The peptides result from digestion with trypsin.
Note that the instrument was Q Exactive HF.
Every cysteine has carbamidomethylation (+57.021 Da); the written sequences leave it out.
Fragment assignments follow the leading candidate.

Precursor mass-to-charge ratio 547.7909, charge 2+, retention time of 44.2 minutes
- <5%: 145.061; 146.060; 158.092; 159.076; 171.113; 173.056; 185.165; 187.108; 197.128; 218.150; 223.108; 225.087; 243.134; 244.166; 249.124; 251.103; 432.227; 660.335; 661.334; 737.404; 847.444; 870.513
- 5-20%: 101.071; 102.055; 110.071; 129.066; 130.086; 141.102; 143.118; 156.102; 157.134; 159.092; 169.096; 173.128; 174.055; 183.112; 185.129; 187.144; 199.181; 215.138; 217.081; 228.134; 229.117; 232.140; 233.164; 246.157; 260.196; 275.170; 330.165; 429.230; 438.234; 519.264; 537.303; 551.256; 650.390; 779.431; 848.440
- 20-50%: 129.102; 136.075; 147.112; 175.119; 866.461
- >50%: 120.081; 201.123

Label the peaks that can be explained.
147.112 = y1 +K, 218.150 = y2 +A, 275.170 = y3 +G, 438.234 = y4 +Y, 537.303 = y5 +V, 650.390 = y6 +L, 779.431 = y7 +E, 866.461 = y8 +S, 229.117 = b2 +DI, 129.102 = y1-H2O, 130.086 = y1-NH3, 201.123 = a2, 330.165 = int. ISE, 429.230 = int. SELV, 102.055 = Imm-E, 136.075 = Imm-Y

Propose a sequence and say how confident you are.
DISELVYGAK (very high, 99%)

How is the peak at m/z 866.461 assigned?
The signal at m/z 866.461 corresponds to y8, namely the last 8 residues (SELVYGAK), charge 1+.

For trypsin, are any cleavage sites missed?
Missed sites: 0.

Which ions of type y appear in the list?
y1, y2, y3, y4, y5, y6, y7 and y8.